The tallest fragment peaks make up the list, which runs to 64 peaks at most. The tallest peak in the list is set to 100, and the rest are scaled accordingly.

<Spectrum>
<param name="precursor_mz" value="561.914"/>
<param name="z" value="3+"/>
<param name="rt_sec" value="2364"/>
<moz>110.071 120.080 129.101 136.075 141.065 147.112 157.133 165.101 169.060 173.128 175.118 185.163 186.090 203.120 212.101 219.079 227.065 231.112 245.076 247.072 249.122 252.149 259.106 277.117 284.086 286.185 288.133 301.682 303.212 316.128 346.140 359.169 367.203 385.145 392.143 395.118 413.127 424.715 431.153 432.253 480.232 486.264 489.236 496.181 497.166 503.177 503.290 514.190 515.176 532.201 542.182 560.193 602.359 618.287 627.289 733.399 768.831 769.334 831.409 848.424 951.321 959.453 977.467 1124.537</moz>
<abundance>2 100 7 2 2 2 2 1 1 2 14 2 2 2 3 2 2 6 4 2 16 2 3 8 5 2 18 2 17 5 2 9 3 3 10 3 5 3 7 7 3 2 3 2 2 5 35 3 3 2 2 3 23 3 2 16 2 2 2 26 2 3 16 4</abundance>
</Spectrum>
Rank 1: FN[Ammonia-loss]ADEFEDMVAEKR [75%]
Observed mass: 1682.720 Da
Assigned peaks: imm(F) = 120.080; internal N[Ammonia-loss]A-CO = 141.065; internal N[Ammonia-loss]A = 169.060; y1 = 175.118; internal DM-CO = 219.079; internal DE-H2O = 227.065; internal DE = 245.076; internal DM = 247.072; internal EF-CO = 249.122; y4^2+ = 252.149; internal EF-H2O = 259.106; internal EF = 277.117; internal N[Ammonia-loss]AD = 284.086; y2-NH3 = 286.185; a3 = 288.133; y5^2+ = 301.682; y2 = 303.212; b3 = 316.128; internal DMV = 346.140; y6^2+ = 367.203; internal DEF = 392.143; internal N[Ammonia-loss]ADE = 413.127; y7^2+ = 424.715; b4 = 431.153; y3 = 432.253; y8-H2O^2+ = 480.232; y4-NH3 = 486.264; y8^2+ = 489.236; y4 = 503.290; a5 = 532.201; b5-H2O = 542.182; b5 = 560.193; y5 = 602.359; y10-H2O^2+ = 618.287; y10^2+ = 627.289; y6 = 733.399; y13^2+ = 768.831; y13^2+ 13C = 769.334; y7 = 848.424; y8-H2O = 959.453; y8 = 977.467; y9 = 1124.537

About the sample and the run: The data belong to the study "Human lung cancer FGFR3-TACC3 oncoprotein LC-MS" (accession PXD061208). The sample under study is from Homo sapiens. Experimental condition: strain: A549; material: cell lysate immunoprecipitate; extract: anti-FLAG immunoprecipitation. Protein cleavage by trypsin. Fragment spectra were generated by HCD and measured on Orbitrap Exploris 480.